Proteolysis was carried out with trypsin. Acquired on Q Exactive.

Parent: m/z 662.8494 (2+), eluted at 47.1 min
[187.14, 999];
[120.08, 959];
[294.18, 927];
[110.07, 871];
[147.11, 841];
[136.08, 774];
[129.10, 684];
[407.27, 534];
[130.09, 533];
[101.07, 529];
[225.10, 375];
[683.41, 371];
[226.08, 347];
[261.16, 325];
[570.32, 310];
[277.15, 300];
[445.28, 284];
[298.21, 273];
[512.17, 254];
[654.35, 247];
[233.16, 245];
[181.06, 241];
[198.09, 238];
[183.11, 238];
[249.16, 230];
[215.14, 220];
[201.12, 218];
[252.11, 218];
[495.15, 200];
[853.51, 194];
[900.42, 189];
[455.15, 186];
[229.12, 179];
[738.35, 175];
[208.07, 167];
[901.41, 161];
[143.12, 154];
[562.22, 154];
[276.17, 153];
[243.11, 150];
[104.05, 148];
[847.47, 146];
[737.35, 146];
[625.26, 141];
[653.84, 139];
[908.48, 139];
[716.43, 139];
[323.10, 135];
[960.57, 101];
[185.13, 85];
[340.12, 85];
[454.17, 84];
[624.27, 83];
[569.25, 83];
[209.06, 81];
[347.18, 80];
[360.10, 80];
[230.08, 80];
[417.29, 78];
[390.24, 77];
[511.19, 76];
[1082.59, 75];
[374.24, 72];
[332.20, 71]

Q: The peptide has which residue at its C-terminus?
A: Lysine (K).

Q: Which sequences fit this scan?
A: QNNDGILYLFK [confident]

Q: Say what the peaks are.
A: 147.11 = y1 | 294.18 = y2 | 407.27 = y3 | 570.32 = y4 | 683.41 = y5 | 853.51 = y7 | 1082.59 = y9 | 243.11 = b2 | 129.10 = y1-H2O | 130.09 = y1-NH3 | 276.17 = y2-H2O | 277.15 = y2-NH3 | 390.24 = y3-NH3 | 225.10 = b2-H2O | 226.08 = b2-NH3 | 340.12 = b3-NH3 | 454.17 = b4-H2O | 455.15 = b4-NH3 | 511.19 = b5-H2O | 512.17 = b5-NH3 | 624.27 = b6-H2O | 625.26 = b6-NH3 | 737.35 = b7-H2O | 900.42 = b8-H2O | 901.41 = b8-NH3 | 101.07 = a1 | 653.84 = prec-H2O 2+ | 230.08 = internal-ND | 233.16 = internal-LF-CO | 261.16 = internal-LF | 120.08 = imm. F | 136.08 = imm. Y

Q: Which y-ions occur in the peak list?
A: y1, y2, y3, y4, y5, y7 and y9.

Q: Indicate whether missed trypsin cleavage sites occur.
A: There are none.

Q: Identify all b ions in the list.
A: b2.

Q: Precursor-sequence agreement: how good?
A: We calculate m/z 662.8484, so the error is +1.5 ppm.